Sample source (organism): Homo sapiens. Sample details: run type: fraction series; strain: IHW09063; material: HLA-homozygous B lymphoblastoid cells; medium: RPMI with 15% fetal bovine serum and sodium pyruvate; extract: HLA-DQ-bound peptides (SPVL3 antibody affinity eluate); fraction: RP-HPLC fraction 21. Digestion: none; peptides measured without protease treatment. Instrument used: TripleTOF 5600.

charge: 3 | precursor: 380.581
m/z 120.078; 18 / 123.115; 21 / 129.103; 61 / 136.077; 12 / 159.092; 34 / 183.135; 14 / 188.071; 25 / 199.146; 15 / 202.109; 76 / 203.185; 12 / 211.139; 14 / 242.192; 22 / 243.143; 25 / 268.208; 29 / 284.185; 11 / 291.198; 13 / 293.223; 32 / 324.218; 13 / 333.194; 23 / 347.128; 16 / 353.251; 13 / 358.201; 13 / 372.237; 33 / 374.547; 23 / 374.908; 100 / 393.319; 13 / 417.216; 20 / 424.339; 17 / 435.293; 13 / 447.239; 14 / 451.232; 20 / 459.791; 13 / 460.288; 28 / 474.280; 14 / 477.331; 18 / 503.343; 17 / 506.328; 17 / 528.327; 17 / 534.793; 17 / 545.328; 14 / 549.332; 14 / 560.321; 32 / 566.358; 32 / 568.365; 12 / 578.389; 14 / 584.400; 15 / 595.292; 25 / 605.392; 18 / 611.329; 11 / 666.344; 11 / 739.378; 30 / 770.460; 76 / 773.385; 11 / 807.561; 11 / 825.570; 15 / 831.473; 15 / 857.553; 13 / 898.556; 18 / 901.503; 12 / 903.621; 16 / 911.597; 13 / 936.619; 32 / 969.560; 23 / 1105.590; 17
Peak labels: y2 333.194 | y3 447.239 | y4 560.321 | y6 770.460 | y7 898.556 | y8 2+ 506.328 | b2 242.192 | b7 807.561 | b3-NH3 353.251 | parent-NH3 3+ 374.908 | imm. W 159.092
First choice: KLKPLLNKW (99%)
Cleavages seen: 6 of 8 | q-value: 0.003 | Precursor neutral mass: 1138.721 Da